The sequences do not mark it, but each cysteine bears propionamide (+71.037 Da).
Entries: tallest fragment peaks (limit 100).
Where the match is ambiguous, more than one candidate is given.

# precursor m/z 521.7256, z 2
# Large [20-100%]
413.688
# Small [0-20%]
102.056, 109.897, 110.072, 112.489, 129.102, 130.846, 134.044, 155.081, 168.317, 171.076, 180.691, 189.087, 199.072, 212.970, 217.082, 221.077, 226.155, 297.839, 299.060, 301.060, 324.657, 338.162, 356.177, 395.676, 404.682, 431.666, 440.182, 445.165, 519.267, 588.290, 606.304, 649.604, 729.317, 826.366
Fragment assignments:
102.056  a1
110.072  H immonium
134.044  y1
155.081  PG internal
189.087  a2
199.072  b2-18
217.082  b2
221.077  y2
404.682  y8-18^2+
413.688  y8^2+
445.165  y4
519.267  PGVQH internal
606.304  PGVQHS internal
729.317  y7
826.366  y8
Ranking: {"ESPGVQHSSD": 0.99}
Modified residues: none
Elemental formula: C41H63N13O19
Calculated mass: 1041.4363 Da
Intensity explained: 61%
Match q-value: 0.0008
Protein: Transmembrane protein 52B (TMEM52B, A0AAF6DLI6)
Position in protein: 173-182
Residues the ladder does not order: E1-S2, G4-Q6, H7-S8

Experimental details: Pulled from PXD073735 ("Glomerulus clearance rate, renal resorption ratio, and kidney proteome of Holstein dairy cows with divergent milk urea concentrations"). The sample under study is from Bos taurus. The digest was prepared with trypsin. Spectra were acquired on Q Exactive HF.